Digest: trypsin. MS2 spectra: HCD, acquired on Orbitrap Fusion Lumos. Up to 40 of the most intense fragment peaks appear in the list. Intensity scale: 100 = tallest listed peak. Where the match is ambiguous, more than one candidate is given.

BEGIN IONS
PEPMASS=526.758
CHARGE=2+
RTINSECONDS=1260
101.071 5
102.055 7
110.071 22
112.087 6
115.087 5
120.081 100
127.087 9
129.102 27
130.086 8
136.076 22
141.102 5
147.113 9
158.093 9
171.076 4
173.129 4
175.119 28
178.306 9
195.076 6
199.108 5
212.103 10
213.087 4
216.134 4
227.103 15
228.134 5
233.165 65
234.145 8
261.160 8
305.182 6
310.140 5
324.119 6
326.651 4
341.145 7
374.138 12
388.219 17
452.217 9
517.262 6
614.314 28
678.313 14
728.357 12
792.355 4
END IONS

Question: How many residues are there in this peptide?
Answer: 9 amino acid residues.

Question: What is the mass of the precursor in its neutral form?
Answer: 1051.501 Da [(m/z − 1.00728) × 2].

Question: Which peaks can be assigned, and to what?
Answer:
imm(E)	102.055
imm(F)	120.081
y1-H2O	129.102
y1-NH3	130.086
y1	147.113
int. PE-CO	199.108
int. NP	212.103
y2-H2O	216.134
int. PE	227.103
int. IN	228.134
a2	233.165
y2	234.145
b2	261.160
y3	305.182
int. NPE	341.145
int. PEM(+15.99)	374.138
y4-CH4SO	388.219
y4	452.217
y5-CH4SO	517.262
y6-CH4SO	614.314
y6	678.313
y7-CH4SO	728.357
y7	792.355

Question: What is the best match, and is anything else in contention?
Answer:
1) FINPEM(+15.99)ASK [99%]

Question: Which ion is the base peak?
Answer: m/z 120.081 = imm(F); the immonium ion of phenylalanine.

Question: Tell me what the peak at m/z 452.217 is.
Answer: The ion y4 accounts for m/z 452.217: the last 4 residues (MASK), charge 1+.

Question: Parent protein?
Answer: RRM domain-containing protein (O3P69_016316, A0AAW0TDN0), residues 404 to 412.

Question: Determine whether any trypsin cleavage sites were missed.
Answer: Missed sites: 0.